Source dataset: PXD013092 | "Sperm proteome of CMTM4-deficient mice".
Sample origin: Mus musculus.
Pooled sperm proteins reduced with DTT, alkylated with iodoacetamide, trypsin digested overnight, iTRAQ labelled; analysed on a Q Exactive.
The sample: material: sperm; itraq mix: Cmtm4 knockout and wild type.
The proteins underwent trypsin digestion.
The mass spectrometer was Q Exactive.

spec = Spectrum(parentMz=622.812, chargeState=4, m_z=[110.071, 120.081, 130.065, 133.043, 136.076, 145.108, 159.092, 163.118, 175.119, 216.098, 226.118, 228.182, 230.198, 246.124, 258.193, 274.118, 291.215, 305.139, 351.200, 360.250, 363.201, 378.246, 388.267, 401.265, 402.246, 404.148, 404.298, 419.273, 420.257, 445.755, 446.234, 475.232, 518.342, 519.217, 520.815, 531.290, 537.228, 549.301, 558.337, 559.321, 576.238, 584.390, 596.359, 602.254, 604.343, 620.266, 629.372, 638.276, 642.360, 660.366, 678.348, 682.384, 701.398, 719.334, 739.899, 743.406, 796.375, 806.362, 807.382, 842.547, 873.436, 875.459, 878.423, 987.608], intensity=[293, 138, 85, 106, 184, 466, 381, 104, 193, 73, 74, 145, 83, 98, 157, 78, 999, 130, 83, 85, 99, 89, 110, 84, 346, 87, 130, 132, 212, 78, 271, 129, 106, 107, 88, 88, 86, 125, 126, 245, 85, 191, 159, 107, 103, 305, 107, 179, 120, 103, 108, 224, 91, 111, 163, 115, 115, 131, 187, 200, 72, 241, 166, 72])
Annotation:
y1 291.215
y2 419.273
y3 518.342
y7^2 596.359
y9^2 682.384
y10^2 739.899
b1 305.139
b3 537.228
b4 638.276
y2-H2O 401.265
y2-NH3 402.246
y4-H2O 660.366
b3-H2O 519.217
b4-H2O 620.266
b5-H2O 719.334
b6-H2O 806.362
internal GDK[iTRAQ4plex]L 558.337
internal DK[iTRAQ4plex]LQ 629.372
imm(C(cam)) 133.043
imm(W) 159.092
tag ion 145.108
Call: [iTRAQ4plex]-C[Carbamidomethyl]MTTVSWDGDK[iTRAQ4plex]LQC[Carbamidomethyl]VQK[iTRAQ4plex]
Certainty: 99%
Also possible: none found
Modifications: an iTRAQ 4-plex tag on the N-terminus, carbamidomethylation on C1, an iTRAQ 4-plex tag on K11, carbamidomethylation on C14 and an iTRAQ 4-plex tag on K17
Formula: C97[13C]9H174N27[15N]3O32S3
Theoretical neutral mass: 2487.2286 Da
Bonds covered: 9 of 16
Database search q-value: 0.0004
Measured neutral mass: 2487.219 Da
Stretches of unproven order: M2-T3, V5-W7, G9-D10, K11-C14